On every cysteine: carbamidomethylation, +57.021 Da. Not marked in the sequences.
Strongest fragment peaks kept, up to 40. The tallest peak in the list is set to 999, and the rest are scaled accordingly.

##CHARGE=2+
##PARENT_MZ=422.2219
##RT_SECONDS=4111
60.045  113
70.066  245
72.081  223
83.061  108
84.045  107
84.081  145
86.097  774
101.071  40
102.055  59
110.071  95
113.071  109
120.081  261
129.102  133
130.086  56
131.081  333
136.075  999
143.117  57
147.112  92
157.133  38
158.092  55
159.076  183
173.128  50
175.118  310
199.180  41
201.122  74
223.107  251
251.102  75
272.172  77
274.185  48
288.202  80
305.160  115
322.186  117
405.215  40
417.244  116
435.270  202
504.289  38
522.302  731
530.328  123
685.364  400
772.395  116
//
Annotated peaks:
175.12  y1 +R
322.19  y2 +F
435.27  y3 +L
522.30  y4 +S
685.36  y5 +Y
772.40  y6 +S
159.08  b2 +AS
158.09  y1-NH3
305.16  y2-NH3
504.29  y4-H2O
131.08  a2
173.13  internal SL-CO
201.12  internal SL
223.11  internal SY-CO
251.10  internal SY
60.05  imm. S
86.10  imm. L/I
120.08  imm. F
136.08  imm. Y
Best hit: ASYSLFR - secure, 99%
Mods: none | Precursor error: +0.7 ppm | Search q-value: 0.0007

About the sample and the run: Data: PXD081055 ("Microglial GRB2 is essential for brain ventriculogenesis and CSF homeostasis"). Taxon: Mus musculus. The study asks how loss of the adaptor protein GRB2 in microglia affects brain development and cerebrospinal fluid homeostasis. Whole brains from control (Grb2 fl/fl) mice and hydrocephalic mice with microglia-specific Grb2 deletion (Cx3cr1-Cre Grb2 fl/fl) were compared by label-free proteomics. The peptides result from digestion with trypsin. Acquired on Q Exactive Plus with HCD.